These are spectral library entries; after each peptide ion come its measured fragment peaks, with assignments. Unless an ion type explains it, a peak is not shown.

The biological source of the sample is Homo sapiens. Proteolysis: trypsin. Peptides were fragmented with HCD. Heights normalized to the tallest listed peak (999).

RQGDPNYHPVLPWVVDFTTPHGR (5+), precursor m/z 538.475
110.072 218 imm. H
120.081 618 imm. F
136.076 268 imm. Y
159.092 106 imm. W
175.119 207 y(1)
408.212 103 y(7)++
457.216 289 b(4)
465.724 166 y(8)++
466.254 628 y(4)
484.720 327 b(8)++
515.259 124 y(9)++
533.246 115 b(9)++
567.301 271 y(5)
582.781 556 b(10)++
639.323 999 b(11)++
668.351 307 y(6)
780.888 154 b(13)++
815.414 123 y(7)
831.369 125 b(7)
930.443 186 y(8)
968.435 184 b(8)
Probability correct: 99%

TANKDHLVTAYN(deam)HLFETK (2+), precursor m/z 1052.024
110.071 183 imm. H
129.102 175 y(1)-H2O
223.154 59 internal HL-CO
225.097 66 internal DH-CO
230.149 49 y(2)-H2O
243.144 71 internal NK
248.159 280 y(2)
251.149 187 internal HL
253.092 235 internal DH
359.190 214 y(3)-H2O
366.177 210 internal DHL
377.201 65 y(3)
512.243 207 b(5)-H2O
524.271 552 y(4)
530.257 222 b(5)
637.353 332 y(5)
639.316 59 a(6)
667.313 180 b(6)
724.853 49 b(13)-H2O++
733.856 158 b(13)++
752.399 122 a(7)
756.396 65 y(6)-H2O
763.379 77 b(7)-NH3
774.411 999 y(6)
780.397 299 b(7)
790.400 69 b(14)++
871.420 45 y(7)-H2O
879.466 392 b(8)
889.440 187 y(7)
970.466 53 b(17)-NH3++
1034.515 188 b(10)-NH3
1043.021 171 precursor-H2O++
1043.524 299 precursor-NH3++
1224.584 203 y(10)
1323.640 79 y(11)
1329.631 170 b(12)
1330.645 219 b(12) isotope
1726.851 53 b(15)
Probability correct: 99%